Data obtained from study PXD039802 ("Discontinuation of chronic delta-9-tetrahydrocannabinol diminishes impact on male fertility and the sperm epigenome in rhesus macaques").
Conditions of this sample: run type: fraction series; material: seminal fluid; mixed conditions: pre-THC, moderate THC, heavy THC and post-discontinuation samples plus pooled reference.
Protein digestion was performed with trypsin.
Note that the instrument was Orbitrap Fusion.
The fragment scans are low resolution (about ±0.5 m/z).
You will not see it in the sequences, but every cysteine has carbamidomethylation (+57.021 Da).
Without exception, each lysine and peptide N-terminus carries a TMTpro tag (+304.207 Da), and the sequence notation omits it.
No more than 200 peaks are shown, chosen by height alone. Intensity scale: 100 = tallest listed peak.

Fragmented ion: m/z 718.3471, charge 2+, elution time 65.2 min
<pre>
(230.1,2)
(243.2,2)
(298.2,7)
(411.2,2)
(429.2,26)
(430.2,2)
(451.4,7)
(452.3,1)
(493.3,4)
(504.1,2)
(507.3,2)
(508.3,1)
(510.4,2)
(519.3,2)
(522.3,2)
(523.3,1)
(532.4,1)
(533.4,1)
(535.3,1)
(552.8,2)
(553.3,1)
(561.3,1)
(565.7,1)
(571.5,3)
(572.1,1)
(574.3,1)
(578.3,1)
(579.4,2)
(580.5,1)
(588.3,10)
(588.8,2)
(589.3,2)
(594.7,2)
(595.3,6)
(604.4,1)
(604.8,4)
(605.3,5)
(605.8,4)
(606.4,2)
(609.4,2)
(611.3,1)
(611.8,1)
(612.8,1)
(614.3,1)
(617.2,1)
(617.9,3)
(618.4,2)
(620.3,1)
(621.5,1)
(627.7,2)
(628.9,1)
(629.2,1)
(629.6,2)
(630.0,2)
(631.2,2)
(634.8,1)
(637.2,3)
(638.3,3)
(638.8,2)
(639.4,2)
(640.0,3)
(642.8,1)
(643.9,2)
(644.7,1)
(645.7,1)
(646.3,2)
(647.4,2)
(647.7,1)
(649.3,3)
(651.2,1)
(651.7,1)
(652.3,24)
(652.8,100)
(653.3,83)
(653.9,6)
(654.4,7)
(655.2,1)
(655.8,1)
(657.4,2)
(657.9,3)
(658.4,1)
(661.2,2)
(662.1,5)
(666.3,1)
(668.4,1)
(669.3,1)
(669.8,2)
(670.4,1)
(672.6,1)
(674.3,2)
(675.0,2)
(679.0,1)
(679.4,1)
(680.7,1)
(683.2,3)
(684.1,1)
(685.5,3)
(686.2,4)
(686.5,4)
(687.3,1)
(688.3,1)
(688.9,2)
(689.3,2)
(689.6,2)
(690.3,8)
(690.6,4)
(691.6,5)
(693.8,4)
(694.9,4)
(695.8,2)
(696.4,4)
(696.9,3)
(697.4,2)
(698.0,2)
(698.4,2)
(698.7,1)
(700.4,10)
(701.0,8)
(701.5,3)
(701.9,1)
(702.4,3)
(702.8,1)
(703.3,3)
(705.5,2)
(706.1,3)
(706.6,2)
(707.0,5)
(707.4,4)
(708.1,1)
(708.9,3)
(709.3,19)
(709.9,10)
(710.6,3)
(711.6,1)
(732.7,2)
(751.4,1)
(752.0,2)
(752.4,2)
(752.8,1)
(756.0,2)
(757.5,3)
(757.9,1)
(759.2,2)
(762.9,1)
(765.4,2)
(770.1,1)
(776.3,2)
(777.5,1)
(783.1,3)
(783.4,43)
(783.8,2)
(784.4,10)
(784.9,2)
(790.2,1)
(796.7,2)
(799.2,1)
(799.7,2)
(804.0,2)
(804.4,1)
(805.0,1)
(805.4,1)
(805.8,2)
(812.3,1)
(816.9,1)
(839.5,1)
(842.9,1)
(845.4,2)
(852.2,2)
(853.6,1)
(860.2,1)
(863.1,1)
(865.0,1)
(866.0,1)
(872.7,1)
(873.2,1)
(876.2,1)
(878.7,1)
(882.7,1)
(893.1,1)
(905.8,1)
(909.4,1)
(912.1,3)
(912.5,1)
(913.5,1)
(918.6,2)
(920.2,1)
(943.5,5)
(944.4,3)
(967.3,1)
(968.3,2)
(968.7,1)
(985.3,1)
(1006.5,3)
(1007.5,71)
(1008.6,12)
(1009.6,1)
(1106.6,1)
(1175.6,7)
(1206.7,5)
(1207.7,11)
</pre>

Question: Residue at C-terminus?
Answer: The residue is leucine or isoleucine (L/I).

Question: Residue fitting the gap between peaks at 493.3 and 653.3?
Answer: The two peaks differ by 160.0; this matches cysteine (C) with carbamidomethylation, residue mass 160.0.

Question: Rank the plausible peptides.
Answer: STCPPCPAEL - 99%

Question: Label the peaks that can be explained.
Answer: 243.2: y2-H2O | 429.2: y4 | 430.2: y4 iso1 | 493.3: b2 | 653.3: b3 | 709.3: parent-H2O++ | 783.4: y7 | 943.5: y8 | 944.4: y8 iso1 | 1007.5: b6 | 1008.6: b6 iso1 | 1175.6: b8

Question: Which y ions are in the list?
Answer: y4, y7 and y8.

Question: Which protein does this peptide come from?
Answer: Ig-like domain-containing protein (F7HL06), residues 142 to 151 (other genes whose proteins hold it: 4).

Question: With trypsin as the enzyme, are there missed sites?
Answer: Zero missed sites.